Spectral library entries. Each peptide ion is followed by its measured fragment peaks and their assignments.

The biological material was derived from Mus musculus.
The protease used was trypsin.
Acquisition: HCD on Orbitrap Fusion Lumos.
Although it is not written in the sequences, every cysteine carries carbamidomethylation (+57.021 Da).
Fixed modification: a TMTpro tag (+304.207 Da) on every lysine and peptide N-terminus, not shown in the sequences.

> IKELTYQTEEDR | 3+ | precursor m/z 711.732
110.071=8
120.080=6
136.075=7 "imm(Y)"
175.119=39 "y1"
178.261=20
230.170=25
290.145=11 "y2"
305.214=15 "cleaved tag"
323.224=8
388.288=7
390.303=7 "a1"
418.299=16 "b1"
419.188=6 "y3"
451.320=20
490.324=11 "b3++"
518.763=14
538.354=11 "b4-NH3++"
546.867=6 "b4++"
548.374=10
597.392=9 "b5++"
609.389=8
683.370=9
715.410=10
790.427=6
806.410=7
858.440=7 "y11++"
913.509=22 "b10-H2O++"
914.984=6
940.401=9 "y7"
952.506=10
980.024=15 "b11++"
987.025=9
988.526=73
989.028=100
1003.022=8
1041.446=8 "y8"
1154.538=8 "y9"
1802.908=8
1818.908=16
1820.927=20
Probability correct: 99%

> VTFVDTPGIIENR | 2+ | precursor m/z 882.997
124.087=10
175.119=18 "y1"
178.256=9
178.266=9
230.170=19
268.166=9 "int(PGI)"
272.136=12 "y2-NH3"
289.162=38 "y2"
305.215=23 "cleaved tag"
376.288=30 "a1"
404.283=56 "b1"
468.279=8
479.769=9
505.331=18 "b2"
508.280=12
652.399=17 "b3"
751.467=10 "b4"
798.448=23 "y7"
807.458=7
855.469=22
856.473=23
861.486=10
866.495=29 "b5"
867.498=29 "b5 isotope"
874.489=8 "prec-NH3++"
899.496=99 "y8"
900.499=100 "y8 isotope"
967.541=13 "b6"
1014.526=11 "y9"
1015.528=13 "y9 isotope"
1114.594=12
1261.662=15
1361.699=12 "y12"
1362.711=43
1536.821=9
1593.842=12
1605.852=40
1607.858=26
1609.866=31
1610.870=66
Probability correct: 99%

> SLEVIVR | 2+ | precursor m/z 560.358
107.064=2
110.071=4
112.087=2 "imm(R-NH3)"
120.081=4
136.076=6
158.093=2 "y1-NH3"
175.119=27 "y1"
178.259=11
185.165=2
210.025=2
230.171=8
237.123=6
257.161=5 "y2-NH3"
274.188=2 "y2"
305.215=4 "cleaved tag"
323.226=2
387.273=2 "y3"
388.288=2
392.248=4 "b1"
451.321=6
486.340=14 "y4"
505.331=5 "b2"
551.352=3 "prec-H2O++"
634.374=22 "b3"
728.472=3 "y6"
733.443=24 "b4"
815.498=2
846.526=14 "b5"
872.522=2
890.545=8
944.565=3
945.565=9
959.570=9
961.579=7
962.581=66
963.585=100
965.588=39
990.575=5
991.580=9
993.587=3
Probability correct: 99%